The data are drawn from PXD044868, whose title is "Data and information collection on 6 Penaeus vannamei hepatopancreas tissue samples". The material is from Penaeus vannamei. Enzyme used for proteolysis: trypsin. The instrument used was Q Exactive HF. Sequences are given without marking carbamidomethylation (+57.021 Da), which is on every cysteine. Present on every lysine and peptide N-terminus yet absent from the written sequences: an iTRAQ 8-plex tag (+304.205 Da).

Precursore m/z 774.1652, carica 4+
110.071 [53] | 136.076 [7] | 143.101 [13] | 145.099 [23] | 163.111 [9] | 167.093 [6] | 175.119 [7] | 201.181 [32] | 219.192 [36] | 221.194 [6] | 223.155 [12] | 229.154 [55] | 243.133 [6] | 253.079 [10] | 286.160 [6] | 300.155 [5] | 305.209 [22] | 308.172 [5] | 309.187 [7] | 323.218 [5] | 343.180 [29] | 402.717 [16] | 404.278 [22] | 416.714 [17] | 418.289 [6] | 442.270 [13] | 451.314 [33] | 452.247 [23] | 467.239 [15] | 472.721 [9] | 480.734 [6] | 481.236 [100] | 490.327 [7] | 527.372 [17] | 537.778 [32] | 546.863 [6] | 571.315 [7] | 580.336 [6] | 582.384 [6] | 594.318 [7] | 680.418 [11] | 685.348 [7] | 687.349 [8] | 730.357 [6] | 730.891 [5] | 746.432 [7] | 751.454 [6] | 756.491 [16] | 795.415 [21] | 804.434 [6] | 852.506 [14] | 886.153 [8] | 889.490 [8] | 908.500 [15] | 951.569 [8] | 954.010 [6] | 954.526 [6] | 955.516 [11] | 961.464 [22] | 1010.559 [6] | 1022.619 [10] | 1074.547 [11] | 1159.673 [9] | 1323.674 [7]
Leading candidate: HENFEILEGLM[+15.9949]TTVHAVTATQK
P(correct): 0.99
Modifications: oxidation on M11 | Elemental formula: C122[13C]14H221N35[15N]2O42S | Calculated mass: 3092.6426 Da | Explained intensity: 52% | Bonds covered: 17 of 21 | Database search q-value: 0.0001 | Precursor neutral mass: 3092.632 Da | Specificity: one end was not made by the enzyme | Order taken from the database: M11-V14, T20-Q21
Fragment ions: {"451.314": "y1", "680.418": "y3", "751.454": "y4", "852.506": "y5", "951.569": "y6", "1022.619": "y7", "1159.673": "y8", "580.336": "y8²⁺", "804.434": "y12²⁺", "889.490": "y14²⁺", "954.010": "y15²⁺", "1010.559": "y16²⁺", "442.270": "b1", "571.315": "b2", "286.160": "b2²⁺", "685.348": "b3", "343.180": "b3²⁺", "416.714": "b4²⁺", "961.464": "b5", "481.236": "b5²⁺", "1074.547": "b6", "537.778": "b6²⁺", "594.318": "b7²⁺", "687.349": "b9²⁺", "472.721": "b5-NH3²⁺", "243.133": "EI internal", "300.155": "LEG internal", "308.172": "VHA internal", "110.071": "imm H", "305.209": "cleaved tag"}